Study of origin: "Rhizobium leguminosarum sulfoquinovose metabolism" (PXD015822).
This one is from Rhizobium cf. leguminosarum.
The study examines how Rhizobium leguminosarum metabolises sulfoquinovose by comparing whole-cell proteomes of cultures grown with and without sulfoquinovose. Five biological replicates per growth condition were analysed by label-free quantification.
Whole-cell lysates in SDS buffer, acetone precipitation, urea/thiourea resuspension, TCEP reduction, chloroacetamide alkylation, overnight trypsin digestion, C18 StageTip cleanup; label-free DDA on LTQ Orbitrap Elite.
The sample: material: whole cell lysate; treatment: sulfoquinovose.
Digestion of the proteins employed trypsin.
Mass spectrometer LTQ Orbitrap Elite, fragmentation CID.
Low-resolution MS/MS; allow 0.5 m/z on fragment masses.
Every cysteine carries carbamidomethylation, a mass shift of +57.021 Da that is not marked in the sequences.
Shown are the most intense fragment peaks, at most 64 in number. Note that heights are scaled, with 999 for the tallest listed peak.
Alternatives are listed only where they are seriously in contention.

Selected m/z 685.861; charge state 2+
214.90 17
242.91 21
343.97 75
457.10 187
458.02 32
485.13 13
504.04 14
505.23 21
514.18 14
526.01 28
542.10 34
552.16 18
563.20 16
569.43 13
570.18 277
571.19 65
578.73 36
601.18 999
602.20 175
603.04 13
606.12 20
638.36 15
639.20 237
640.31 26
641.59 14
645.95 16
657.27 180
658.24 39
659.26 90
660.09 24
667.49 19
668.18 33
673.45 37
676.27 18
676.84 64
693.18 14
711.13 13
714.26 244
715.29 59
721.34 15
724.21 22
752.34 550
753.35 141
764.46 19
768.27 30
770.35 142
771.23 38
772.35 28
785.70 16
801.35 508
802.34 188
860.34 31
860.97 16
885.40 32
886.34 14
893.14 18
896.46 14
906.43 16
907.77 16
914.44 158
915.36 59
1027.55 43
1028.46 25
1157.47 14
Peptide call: DVELLSIPEAER (0.50); alternatively DVELLSLPEAER (0.50)
I/L variants: identical fragment masses.
Explained peaks, assuming the first: y(5)+ = 601.18; b(7)-H2O+ = 752.34; y(7)+ = 801.35; b(5)+ = 570.18; y(6)+ = 714.26; b(6)-H2O+ = 639.20; y(7)+ iso1 = 802.34; b(4)+ = 457.10; b(6)+ = 657.27; y(5)+ iso1 = 602.20; y(8)+ = 914.44; b(7)+ = 770.35; b(7)-H2O+ iso1 = 753.35; b(3)+ = 343.97; b(5)+ iso1 = 571.19; prec-H2O++ = 676.84; y(6)+ iso1 = 715.29; y(8)+ iso1 = 915.36; y(9)+ = 1027.55; b(6)+ iso1 = 658.24; b(7)+ iso1 = 771.23; y(10)++ = 578.73; b(4)+ iso1 = 458.02; b(6)-H2O+ iso1 = 640.31; y(9)+ iso1 = 1028.46; y(9)-H2O++ = 505.23